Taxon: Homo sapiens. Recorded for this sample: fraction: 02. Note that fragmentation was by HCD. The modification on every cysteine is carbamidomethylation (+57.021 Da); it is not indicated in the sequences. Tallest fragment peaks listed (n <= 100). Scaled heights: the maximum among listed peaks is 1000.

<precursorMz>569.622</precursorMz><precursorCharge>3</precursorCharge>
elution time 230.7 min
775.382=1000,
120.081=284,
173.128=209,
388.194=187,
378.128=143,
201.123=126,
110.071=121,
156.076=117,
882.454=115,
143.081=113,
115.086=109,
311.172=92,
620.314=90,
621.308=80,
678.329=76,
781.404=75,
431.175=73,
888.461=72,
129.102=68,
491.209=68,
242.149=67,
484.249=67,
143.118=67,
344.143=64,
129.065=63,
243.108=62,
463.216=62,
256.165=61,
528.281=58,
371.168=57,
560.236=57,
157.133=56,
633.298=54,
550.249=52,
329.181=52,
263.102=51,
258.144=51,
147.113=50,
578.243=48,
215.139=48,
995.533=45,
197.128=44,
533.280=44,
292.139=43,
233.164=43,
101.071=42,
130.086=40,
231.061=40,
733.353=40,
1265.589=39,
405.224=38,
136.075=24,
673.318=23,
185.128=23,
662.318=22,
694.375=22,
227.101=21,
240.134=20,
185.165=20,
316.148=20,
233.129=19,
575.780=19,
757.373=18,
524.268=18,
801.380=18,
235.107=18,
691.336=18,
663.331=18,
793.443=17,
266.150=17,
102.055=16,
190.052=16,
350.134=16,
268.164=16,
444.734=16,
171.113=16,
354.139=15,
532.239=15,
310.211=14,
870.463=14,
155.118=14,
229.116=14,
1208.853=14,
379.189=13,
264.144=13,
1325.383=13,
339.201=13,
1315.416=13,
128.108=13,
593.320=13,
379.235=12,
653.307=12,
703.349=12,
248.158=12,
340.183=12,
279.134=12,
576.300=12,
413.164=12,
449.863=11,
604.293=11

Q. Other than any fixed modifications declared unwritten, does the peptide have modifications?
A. None.

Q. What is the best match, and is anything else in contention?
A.
1. AGLSLDDFIPGHLQSH [almost certain]

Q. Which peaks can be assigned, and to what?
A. 156.08 y1+, 243.11 y2+, 371.17 y3+, 484.25 y4+, 621.31 y5+, 678.33 y6+, 775.38 y7+, 388.19 y7++, 888.46 y8+, 444.73 y8++, 575.78 y10++, 1265.59 y11+, 633.30 y11++, 733.35 y13++, 129.07 b2+, 242.15 b3+, 329.18 b4+, 354.14 y3-NH3+, 757.37 y7-H2O+, 379.19 y7-H2O++, 870.46 y8-H2O+, 311.17 b4-H2O+, 801.38 b8-H2O+, 101.07 a2+, 143.12 internal GL-CO, 171.11 internal GL, 173.13 internal LS-CO, 201.12 internal LS, 229.12 internal LD, 231.06 internal DD, 235.11 internal DF-CO, 240.13 internal GLS-H2O, 258.14 internal GLS, 263.10 internal DF, 268.16 internal IPG, 292.14 internal PGH, 316.15 internal SLD, 344.14 internal LDD, 378.13 internal DDF, 405.22 internal IPGH, 431.18 internal SLDD, 491.21 internal LDDF, 533.28 internal PGHLQ, 620.31 internal PGHLQS, 110.07 H immonium, 120.08 F immonium